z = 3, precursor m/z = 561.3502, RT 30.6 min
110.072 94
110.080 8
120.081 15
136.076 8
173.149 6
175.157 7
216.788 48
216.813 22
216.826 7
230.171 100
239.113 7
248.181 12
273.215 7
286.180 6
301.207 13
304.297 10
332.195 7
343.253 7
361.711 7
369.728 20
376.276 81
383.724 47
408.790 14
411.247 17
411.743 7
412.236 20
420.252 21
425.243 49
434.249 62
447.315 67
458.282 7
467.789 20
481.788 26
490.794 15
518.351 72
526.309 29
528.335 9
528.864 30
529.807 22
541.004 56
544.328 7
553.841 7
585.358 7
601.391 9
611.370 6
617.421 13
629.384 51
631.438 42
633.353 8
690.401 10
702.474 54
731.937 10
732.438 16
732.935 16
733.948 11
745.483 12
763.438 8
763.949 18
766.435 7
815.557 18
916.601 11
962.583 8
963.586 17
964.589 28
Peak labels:
ion	m/z
immonium H	110.072
whole tag	230.171
internal-TH	239.113
a1+	273.215
b1+	301.207
y1+	376.276
b6++	383.724
b7-H2O++	425.243
b7++	434.249
y2+	447.315
b8-H2O++	481.788
b8++	490.794
y3+	518.351
b9++	526.309
b4+	528.335
a5+	601.391
b5-H2O+	611.370
b5+	629.384
y4+	631.438
y5+	702.474
b6+	766.435
y6+	815.557
y7+	916.601
Likeliest peptide: [TMT6plex]-AVAGTHTLALAAK[TMT6plex] (confidence 99%)
Mods: a TMT 6/10/11-plex tag on the N-terminus and a TMT 6/10/11-plex tag on K13 | Chemical formula: C70[13C]8H134N18[15N]2O20 | Error: -0.3 ppm | Cleavages seen: 10 of 12 | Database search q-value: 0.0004 | From protein: Translation initiation factor eIF2B subunit beta (Eif2b2, Q62818) | Protein's organism: Rattus norvegicus | Neutral mass: 1681.029 Da | Stretches of unproven order: V2-G4

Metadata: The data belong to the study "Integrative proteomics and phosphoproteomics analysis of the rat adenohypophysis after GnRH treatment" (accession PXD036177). The sample originates from Rattus norvegicus. Recorded for this sample: material: adenohypophysis; multiplexed conditions: negative control and GnRH (gonadorelin) treated. Protein cleavage by trypsin. How were the spectra acquired? On Q Exactive HF, using HCD.